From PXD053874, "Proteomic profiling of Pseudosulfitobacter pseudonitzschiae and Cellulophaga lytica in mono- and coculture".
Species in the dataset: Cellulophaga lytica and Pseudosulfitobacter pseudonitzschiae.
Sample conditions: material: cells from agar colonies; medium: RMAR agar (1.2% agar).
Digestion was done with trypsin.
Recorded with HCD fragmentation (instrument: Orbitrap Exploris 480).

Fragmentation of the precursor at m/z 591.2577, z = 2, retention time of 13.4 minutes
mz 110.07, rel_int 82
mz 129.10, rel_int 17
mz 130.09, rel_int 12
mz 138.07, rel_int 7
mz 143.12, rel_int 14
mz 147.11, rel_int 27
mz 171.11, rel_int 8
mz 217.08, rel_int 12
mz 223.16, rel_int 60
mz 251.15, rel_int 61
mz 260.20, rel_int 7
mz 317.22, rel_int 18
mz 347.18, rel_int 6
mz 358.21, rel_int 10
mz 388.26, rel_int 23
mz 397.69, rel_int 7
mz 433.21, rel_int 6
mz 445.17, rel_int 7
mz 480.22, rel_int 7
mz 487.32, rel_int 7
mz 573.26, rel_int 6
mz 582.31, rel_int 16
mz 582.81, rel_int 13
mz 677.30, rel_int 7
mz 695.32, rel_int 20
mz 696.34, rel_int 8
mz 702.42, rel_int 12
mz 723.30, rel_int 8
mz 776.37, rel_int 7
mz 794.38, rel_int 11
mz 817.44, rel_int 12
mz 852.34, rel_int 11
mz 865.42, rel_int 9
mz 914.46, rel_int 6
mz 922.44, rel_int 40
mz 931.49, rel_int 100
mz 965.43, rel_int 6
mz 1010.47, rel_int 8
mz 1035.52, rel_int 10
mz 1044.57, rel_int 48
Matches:
- SEIEGEMGDSK - probable
Theoretical neutral mass: 1180.4918 Da | Error: +7.7 ppm | Protein: Protein RecA (recA, F0RHY0) | Location: 174-184 | Order not fixed by the main ion series: S1-E2, G5-S10
Matched peaks:
y1-H2O 129.10
y1-NH3 130.09
y1 147.11
b2 217.08
y7 723.30
y8 852.34
y9 965.43
Another precursor seems to contribute: HLNDNTVAGIK (2+, m/z 591.32): b2 251.15, y2 260.20, y3 317.22, y4 388.26, b4 480.22, y5 487.32, y7 702.42, b7 794.38, y8 817.44, b8 865.42, b9 922.44, y9 931.49, b10 1035.52, y10 1044.57